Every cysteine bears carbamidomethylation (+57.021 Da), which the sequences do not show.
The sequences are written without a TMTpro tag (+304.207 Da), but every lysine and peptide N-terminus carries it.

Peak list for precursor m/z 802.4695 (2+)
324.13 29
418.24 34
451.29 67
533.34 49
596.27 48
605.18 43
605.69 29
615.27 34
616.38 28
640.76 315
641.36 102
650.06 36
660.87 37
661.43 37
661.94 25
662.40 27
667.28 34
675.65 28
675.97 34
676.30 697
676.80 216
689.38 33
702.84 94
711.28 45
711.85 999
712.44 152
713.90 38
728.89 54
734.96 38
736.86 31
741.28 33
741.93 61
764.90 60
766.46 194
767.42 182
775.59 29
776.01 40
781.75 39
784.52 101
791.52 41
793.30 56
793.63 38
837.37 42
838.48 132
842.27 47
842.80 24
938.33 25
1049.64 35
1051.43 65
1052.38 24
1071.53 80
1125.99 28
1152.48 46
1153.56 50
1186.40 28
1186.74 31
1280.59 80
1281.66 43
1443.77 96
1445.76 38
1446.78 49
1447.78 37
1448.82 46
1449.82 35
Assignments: 766.46 [y4], 767.42 [b4], 838.48 [b5], 1071.53 [y7], 451.29 [y1], 1153.56 [b8], 533.34 [b2], 793.63 [precursor-H2O++], 418.24 [b1], 1186.74 [y8]
Proposed peptide: LDSFAPFAK
Confidence: fairly confident, 90%
Modifications: only the fixed ones
Elemental formula: C64[13C]14H120N12[15N]4O19
Calculated mass: 1602.9267 Da
Share of listed intensity explained: 16%
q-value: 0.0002
Protein's organism: Streptomyces formicae
Observed mass: 1602.924 Da
Order not fixed by the main ion series: S3-F4, P6-A8

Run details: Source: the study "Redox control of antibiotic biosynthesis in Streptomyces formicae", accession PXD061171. The sample analysed here came from Streptomyces formicae. Sample conditions: material: whole-cell biomass; medium: SFM agar; time: 5 days growth. Peptides were generated by digestion with trypsin. For these measurements the instrument was Orbitrap Eclipse and fragmentation was done by CID. Expect fragment mass errors of up to 0.5 m/z.